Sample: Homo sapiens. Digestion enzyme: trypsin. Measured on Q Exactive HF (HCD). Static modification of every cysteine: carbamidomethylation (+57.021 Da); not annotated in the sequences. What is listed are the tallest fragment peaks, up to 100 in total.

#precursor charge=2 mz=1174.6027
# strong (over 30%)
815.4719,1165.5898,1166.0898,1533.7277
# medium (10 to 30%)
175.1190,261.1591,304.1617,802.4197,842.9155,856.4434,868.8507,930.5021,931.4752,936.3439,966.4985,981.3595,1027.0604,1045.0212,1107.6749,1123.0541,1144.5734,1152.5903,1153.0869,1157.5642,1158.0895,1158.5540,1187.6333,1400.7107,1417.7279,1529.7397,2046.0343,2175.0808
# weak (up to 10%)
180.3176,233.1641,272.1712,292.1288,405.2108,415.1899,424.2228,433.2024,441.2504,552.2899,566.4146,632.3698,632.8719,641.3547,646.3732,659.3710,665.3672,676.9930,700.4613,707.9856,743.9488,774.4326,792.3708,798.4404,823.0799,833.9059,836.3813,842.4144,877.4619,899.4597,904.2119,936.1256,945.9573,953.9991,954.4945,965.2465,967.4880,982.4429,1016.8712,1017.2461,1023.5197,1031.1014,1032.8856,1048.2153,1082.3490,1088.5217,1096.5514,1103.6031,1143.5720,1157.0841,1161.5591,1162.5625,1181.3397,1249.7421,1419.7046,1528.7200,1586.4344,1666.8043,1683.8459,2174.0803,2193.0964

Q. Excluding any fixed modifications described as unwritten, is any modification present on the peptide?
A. No.

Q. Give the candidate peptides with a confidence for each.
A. FLYQLHETEKEDLIREER - confident

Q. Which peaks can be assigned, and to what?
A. y1 (175.1190) | a2 (233.1641) | b2 (261.1591) | internal-YQ (292.1288) | y2 (304.1617) | internal-LYQ (405.2108) | y3-H2O (415.1899) | b3 (424.2228) | y3 (433.2024) | b4 (552.2899) | b5 (665.3672) | a6 (774.4326) | y6-NH3 (798.4404) | b6 (802.4197) | y6 (815.4719) | y13-NH3++ (833.9059) | y13++ (842.4144) | y13++ 13C (842.9155) | y7 (930.5021) | b7 (931.4752) | y15-H2O++ (953.9991) | b9 (1161.5591) | b9 13C (1162.5625) | p-H2O++ (1165.5898) | p-NH3++ (1166.0898) | y9 (1187.6333) | y11 (1417.7279) | y12-NH3 (1529.7397) | b12 (1533.7277) | y13-NH3 (1666.8043) | y13 (1683.8459) | b17 (2174.0803) | b17 13C (2175.0808)

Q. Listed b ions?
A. b2, b3, b4, b5, b6, b7, b9, b12 and b17.

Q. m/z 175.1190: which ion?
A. m/z 175.1190, ion y1, the last residue (R), charge 1+.